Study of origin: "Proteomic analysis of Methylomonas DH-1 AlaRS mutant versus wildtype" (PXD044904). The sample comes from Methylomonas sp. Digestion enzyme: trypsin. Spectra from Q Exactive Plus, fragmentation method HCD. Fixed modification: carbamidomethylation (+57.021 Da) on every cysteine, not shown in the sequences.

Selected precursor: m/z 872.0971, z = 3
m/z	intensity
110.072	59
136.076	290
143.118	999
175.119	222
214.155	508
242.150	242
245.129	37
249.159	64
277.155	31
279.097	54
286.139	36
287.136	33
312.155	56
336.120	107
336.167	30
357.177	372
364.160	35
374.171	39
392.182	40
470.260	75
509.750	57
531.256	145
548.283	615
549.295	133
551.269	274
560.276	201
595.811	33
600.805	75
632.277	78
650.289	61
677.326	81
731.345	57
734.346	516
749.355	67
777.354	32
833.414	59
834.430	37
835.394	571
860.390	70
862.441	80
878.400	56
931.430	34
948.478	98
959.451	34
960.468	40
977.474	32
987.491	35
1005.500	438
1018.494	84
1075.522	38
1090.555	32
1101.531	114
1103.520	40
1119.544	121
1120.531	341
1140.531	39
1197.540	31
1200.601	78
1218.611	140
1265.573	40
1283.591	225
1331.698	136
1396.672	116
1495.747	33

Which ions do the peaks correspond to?
175.119 -> y1, 548.283 -> y4, 677.326 -> y5, 734.346 -> y6, 835.394 -> y7, 948.478 -> y8, 1005.500 -> y9, 1120.531 -> y10, 1283.591 -> y11, 1396.672 -> y12, 1101.531 -> y19(2+), 833.414 -> b8, 1331.698 -> b12, 287.136 -> y2-NH3, 531.256 -> y4-NH3, 987.491 -> y9-H2O, 1265.573 -> y11-H2O, 1200.601 -> b11-H2O, 600.805 -> b11-H2O(2+), 245.129 -> PF internal, 249.159 -> LY-CO internal, 277.155 -> LY internal, 279.097 -> YD internal, 286.139 -> DGL internal, 336.120 -> YDG internal, 364.160 -> PEH internal, 374.171 -> EPF internal, 392.182 -> LYD internal, 650.289 -> PEHGQT internal, 110.072 -> H immonium, 136.076 -> Y immonium

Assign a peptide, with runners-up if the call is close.
LADLPEHGQTRLYDGLTGEPFER (prob. 99%)

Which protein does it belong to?
DNA-directed RNA polymerase subunit beta (rpoB, A0A177PG72, Methylomonas koyamae), residues 1217 to 1239.

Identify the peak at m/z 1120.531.
The m/z 1120.531 peak is y10, meaning the last 10 residues (DGLTGEPFER), charge 1+.

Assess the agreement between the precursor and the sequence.
The mass error is -4.9 ppm, as the calculated m/z is 872.1014.